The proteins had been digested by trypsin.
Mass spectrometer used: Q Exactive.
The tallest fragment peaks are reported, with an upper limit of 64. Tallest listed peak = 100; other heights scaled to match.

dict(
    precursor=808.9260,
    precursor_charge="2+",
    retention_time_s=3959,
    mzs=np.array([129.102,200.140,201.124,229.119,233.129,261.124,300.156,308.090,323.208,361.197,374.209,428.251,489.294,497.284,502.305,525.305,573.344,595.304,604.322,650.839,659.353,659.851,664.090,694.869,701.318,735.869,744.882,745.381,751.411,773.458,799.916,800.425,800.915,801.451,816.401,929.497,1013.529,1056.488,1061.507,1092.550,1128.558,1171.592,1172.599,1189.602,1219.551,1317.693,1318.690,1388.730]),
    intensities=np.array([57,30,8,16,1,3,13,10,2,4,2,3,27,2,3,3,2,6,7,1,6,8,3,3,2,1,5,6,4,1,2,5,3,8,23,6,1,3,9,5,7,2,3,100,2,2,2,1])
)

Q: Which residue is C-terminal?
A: Lysine, i.e. K.

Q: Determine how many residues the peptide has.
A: 13 amino acid residues.

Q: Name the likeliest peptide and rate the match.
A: DLAKPYIPDDWRK
ID confidence: 99%
Not ruled out: none

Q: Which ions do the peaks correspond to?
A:
129.102	y1-H2O
200.140	internal AK
201.124	a2
229.119	b2
233.129	internal PY-CO
261.124	internal PY
300.156	b3
374.209	internal PYI
428.251	b4
489.294	y3
502.305	internal KPYI
525.305	b5
595.304	y9(2+)
604.322	y4
650.839	y10-NH3(2+)
659.353	y10(2+)
659.851	y10(2+) 13C
694.869	y11(2+)
701.318	internal PYIPDD
735.869	b12(2+)
751.411	y12(2+)
773.458	a7
799.916	precursor-H2O(2+)
801.451	b7
816.401	y6
1013.529	b9
1092.550	y8
1128.558	b10
1171.592	y9-H2O
1172.599	y9-H2O 13C
1189.602	y9
1317.693	y10
1318.690	y10 13C
1388.730	y11

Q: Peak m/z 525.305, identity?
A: For m/z 525.305, the assignment is b5: the first 5 residues (DLAKP), charge 1+.

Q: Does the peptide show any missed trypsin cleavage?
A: The chain stayed uncut after R12, which makes 1.